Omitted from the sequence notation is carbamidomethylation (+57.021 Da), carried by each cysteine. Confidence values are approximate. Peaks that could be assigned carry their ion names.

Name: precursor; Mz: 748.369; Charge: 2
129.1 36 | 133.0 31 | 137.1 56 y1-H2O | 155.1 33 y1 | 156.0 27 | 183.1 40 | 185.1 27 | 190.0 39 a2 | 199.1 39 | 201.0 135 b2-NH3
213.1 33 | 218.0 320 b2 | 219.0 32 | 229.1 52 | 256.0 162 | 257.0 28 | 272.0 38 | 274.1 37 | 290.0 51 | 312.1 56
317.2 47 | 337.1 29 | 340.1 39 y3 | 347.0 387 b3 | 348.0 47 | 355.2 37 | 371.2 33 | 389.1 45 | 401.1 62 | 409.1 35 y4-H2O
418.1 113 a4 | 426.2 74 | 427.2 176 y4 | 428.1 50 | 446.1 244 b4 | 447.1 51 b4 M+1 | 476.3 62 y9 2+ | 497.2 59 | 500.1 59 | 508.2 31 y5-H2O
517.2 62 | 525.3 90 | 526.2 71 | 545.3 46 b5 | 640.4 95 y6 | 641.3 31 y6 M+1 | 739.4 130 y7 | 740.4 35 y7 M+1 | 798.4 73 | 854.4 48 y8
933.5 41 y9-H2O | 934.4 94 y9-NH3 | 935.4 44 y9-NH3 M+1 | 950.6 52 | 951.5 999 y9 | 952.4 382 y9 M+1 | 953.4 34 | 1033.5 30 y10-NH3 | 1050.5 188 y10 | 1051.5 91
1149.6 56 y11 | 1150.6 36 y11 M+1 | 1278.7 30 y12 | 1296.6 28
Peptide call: GCEVVPDVNVSGQK[Label:13C(6)15N(2)], high, 99%
Chemical formula: C55[13C]6H102N16[15N]2O23S | Calculated monoisotopic mass: 1494.7228 Da | Protein match: Fermitin family homolog 3 (FERMT3, Q86UX7) | Residues: 406-419 | Taxon: Homo sapiens | Neutral mass: 1494.723 Da | Residues the ladder does not order: G1-C2, N9-V10, G12-Q13

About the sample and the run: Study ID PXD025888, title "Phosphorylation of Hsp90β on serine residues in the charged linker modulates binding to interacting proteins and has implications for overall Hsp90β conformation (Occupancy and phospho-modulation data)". The biological material was derived from Homo sapiens. Source instrument: Orbitrap Fusion. Fragment masses are of low resolution, good to about 0.5 m/z.